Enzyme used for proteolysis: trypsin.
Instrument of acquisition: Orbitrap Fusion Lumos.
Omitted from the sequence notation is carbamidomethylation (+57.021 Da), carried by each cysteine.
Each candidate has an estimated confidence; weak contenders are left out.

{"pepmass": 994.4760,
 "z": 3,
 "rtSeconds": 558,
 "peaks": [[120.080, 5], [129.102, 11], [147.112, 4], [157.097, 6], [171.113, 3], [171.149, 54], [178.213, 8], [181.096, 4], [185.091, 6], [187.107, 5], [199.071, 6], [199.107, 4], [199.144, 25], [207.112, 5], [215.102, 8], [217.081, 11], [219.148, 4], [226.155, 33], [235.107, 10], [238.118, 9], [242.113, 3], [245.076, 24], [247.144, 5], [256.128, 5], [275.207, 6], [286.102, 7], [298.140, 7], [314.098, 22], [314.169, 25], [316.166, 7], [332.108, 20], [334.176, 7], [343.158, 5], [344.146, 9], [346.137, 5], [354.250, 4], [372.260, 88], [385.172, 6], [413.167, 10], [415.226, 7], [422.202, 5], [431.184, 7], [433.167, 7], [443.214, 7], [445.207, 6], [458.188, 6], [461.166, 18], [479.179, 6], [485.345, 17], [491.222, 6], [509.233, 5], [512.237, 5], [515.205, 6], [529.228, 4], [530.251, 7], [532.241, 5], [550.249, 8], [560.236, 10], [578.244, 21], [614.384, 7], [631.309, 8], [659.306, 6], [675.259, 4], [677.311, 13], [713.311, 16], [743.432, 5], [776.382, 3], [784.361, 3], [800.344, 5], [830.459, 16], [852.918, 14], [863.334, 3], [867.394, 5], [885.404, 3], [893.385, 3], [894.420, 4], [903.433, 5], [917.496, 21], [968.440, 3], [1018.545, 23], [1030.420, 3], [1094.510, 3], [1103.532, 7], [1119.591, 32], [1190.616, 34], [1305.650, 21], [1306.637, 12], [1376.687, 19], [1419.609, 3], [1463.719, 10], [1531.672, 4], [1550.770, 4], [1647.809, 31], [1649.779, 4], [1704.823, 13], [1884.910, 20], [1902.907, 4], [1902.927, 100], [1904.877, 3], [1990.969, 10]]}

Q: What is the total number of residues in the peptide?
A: 29 residues.

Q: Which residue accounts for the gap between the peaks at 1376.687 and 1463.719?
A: The observed gap, 87.032, agrees with the residue mass of serine (S), 87.032.

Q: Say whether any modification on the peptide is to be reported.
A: Modifications to report: none.

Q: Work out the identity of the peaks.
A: y1 +K 147.112; y2 +K 275.207; y3 +P 372.260; y4 +L 485.345; y5 +E 614.384; y6 +E 743.432; y7 +S 830.459; y8 +S 917.496; y9 +T 1018.545; y10 +T 1119.591; y11 +A 1190.616; y12 +D 1305.650; y13 +A 1376.687; y14 +S 1463.719; y15 +S 1550.770; y16 +P 1647.809; y17 +G 1704.823; y17^2 852.918; y18^2 +T 903.433; y19 +P 1902.927; y22^2 +DTS 1103.532; b2 +VV 199.144; b3 +D 314.169; b4 +E 443.214; b5 +S 530.251; b6 +F 677.311; b7 +V 776.382; y1-18 129.102; y3-18 354.250; y19-18 1884.910; y22-18^2 1094.510; b5-18 512.237; b6-18 659.306; a2 171.149; internal SP-28 157.097; internal PT-28 171.113; internal PT-18 181.096; internal SP 185.091; internal VD-28 187.107; internal ES-18 199.071; internal PT 199.107; internal SF-28 207.112; internal VD 215.102; internal ES 217.081; internal FV-28 219.148; internal PK 226.155; internal SF 235.107; internal PTG-18 238.118; internal GPS 242.113; internal DE 245.076; internal FV 247.144; internal PTG 256.128; internal DES-18 314.098; internal SFV-18 316.166; internal DES 332.108; internal SFV 334.176; internal SPTG 343.158; internal VDE 344.146; internal PSSAD 458.188; internal DESF 479.179; internal PSSADA 529.228; F immonium 120.080

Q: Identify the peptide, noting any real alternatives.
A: VVDESFVDTSPTGPSSADATTSSEELPKK
Certainty: 99%

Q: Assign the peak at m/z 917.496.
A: The ion y8 accounts for m/z 917.496: the last 8 residues (SSEELPKK), charge 1+.

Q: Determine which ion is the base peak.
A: That peak, m/z 1902.927, is y19: the last 19 residues (PTGPSSADATTSSEELPKK), charge 1+.

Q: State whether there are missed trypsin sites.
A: 1 missed, following K28.